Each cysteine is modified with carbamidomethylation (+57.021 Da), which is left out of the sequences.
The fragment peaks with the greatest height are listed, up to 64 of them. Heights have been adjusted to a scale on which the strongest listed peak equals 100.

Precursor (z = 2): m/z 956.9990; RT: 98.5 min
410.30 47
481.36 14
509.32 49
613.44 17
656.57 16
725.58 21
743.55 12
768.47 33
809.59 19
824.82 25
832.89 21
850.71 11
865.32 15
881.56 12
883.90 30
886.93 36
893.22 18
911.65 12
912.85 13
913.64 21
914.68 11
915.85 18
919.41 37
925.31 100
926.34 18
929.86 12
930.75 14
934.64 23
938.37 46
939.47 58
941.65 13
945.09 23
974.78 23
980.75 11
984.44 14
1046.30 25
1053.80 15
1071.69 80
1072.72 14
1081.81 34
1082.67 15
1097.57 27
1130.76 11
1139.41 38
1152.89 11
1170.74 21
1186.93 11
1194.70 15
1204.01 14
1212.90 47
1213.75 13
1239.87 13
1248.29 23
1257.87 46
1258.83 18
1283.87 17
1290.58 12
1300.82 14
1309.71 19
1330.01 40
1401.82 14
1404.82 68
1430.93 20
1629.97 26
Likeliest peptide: [Delta:H(2)C(2)]-LGVNVFSVSTDTHFVHK
Confidence in the match: 0.80
Other candidates: none close
Measured neutral mass: 1911.983 Da
Peak labels:
410.30 47 b4
481.36 14 a5
509.32 49 b5
613.44 17 ?
656.57 16 b6
725.58 21 b7-H2O
743.55 12 b7
768.47 33 y6
809.59 19 y14++
824.82 25 ?
832.89 21 ?
850.71 11 ?
865.32 15 ?
881.56 12 ?
883.90 30 ?
886.93 36 ?
893.22 18 ?
911.65 12 b9-H2O
912.85 13 ?
913.64 21 ?
914.68 11 ?
915.85 18 ?
919.41 37 ?
925.31 100 ?
926.34 18 ?
929.86 12 ?
930.75 14 ?
934.64 23 ?
938.37 46 ?
939.47 58 ?
941.65 13 ?
945.09 23 ?
974.78 23 ?
980.75 11 ?
984.44 14 y8
1046.30 25 ?
1053.80 15 ?
1071.69 80 y9
1072.72 14 y9 isotope
1081.81 34 ?
1082.67 15 ?
1097.57 27 ?
1130.76 11 ?
1139.41 38 ?
1152.89 11 ?
1170.74 21 y10
1186.93 11 ?
1194.70 15 ?
1204.01 14 ?
1212.90 47 ?
1213.75 13 ?
1239.87 13 ?
1248.29 23 ?
1257.87 46 y11
1258.83 18 y11 isotope
1283.87 17 ?
1290.58 12 ?
1300.82 14 ?
1309.71 19 ?
1330.01 40 ?
1401.82 14 ?
1404.82 68 y12
1430.93 20 ?
1629.97 26 b15

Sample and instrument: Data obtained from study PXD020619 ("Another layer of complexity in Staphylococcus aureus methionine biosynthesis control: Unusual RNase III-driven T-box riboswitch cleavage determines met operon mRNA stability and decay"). Species sampled: Staphylococcus aureus subsp. aureus str. Newman. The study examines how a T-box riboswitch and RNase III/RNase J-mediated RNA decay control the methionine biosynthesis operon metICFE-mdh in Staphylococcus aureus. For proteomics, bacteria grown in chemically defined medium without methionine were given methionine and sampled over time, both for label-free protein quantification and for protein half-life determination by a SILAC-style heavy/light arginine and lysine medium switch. Digestion of the proteins employed trypsin. Fragmented using CID. Expect fragment mass errors of up to 0.5 m/z.